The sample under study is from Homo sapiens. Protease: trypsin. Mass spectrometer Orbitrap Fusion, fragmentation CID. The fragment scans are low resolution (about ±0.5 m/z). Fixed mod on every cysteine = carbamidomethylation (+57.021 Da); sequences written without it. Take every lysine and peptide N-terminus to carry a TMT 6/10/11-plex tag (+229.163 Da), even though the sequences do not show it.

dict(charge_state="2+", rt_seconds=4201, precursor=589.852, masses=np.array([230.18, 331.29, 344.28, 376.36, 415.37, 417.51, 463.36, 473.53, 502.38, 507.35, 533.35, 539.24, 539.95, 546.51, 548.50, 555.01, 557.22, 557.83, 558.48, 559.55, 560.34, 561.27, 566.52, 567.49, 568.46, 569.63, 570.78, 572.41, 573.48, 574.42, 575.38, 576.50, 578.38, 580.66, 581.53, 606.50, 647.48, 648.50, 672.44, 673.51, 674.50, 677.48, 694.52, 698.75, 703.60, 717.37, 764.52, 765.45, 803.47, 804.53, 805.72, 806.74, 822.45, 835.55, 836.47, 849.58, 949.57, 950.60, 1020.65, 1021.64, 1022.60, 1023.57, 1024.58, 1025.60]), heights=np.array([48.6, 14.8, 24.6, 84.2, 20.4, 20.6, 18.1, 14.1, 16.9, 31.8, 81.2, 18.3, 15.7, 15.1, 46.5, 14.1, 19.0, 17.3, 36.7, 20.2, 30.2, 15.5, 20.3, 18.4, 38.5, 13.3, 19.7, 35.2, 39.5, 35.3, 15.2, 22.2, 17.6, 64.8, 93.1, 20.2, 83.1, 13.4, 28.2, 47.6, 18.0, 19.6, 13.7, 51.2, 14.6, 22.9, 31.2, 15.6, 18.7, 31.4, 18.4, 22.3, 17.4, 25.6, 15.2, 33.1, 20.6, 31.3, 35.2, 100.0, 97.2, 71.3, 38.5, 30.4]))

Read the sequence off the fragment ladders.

A precursor at m/z 589.852 with charge 2+ means a neutral mass of 1177.689 Da.

y series, C-terminal end first, starting from the mass of water plus a proton (19.018):
y1 376.36: +357.34 = K(+229.16)
y2 507.35: +130.99 = M
y3 606.50: +99.15 = V
y4 677.48: +70.98 = A
y5 764.52: +87.04 = S
y6 835.55: +71.03 = A
Interval from the last y ion to the full peptide (MH+): 343.15 = N with the terminal +229.16

b ions in order from the N-terminus, measured from a proton (1.007):
b1 344.28: +343.27 = N with the terminal +229.16
b2 415.37: +71.09 = A
b3 502.38: +87.01 = S
b4 573.48: +71.10 = A
b5 672.44: +98.96 = V
b6 803.47: +131.03 = M
Last b -> MH+ - H2O (whole peptide): 357.22 = K(+229.16)

Result: NASAVMK, 1177.689 Da (calculated).

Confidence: confident, 99%
Annotated peaks:
344.28	b1
376.36	y1
415.37	b2
502.38	b3
507.35	y2
573.48	b4
580.66	precursor-H2O^2+
606.50	y3
672.44	b5
677.48	y4
764.52	y5
765.45	y5 isotope
803.47	b6
835.55	y6
836.47	y6 isotope